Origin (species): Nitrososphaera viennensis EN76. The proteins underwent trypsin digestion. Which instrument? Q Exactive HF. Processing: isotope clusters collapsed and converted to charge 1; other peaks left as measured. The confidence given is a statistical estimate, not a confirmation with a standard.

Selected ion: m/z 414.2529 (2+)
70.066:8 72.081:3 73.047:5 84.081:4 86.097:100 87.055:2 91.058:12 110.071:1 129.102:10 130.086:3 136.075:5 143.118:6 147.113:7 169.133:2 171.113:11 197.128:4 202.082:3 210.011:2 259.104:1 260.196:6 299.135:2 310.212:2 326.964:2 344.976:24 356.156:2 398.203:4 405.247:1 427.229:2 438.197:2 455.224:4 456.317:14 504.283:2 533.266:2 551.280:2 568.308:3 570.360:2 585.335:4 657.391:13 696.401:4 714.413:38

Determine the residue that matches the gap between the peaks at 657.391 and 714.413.
Gap: 57.022 | Match: glycine (G) | Residue mass: 57.021

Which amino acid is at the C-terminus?
Lysine [K].

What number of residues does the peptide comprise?
8 residues.

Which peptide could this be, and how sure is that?
LGSNPVIK
Assignment confidence: 0.99
Close rivals: -

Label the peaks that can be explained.
ion	m/z
Imm-L/I	86.097
y7	714.413
y4	456.317
y6	657.391
b2	171.113
y1-H2O	129.102
Imm-P	70.066
y1	147.113
a2	143.118
y2	260.196
Imm-K-NH3	84.081
y7-H2O	696.401
PV internal	197.128
SNPV internal	398.203
y1-NH3	130.086
b6	568.308
SN internal	202.082
Imm-V	72.081
GSNP internal	356.156
y5	570.360
SNP internal	299.135
PVI internal	310.212
PV-CO internal	169.133
b6-NH3	551.280
Imm-N	87.055
GSN internal	259.104
precursor-H2O(2+)	405.247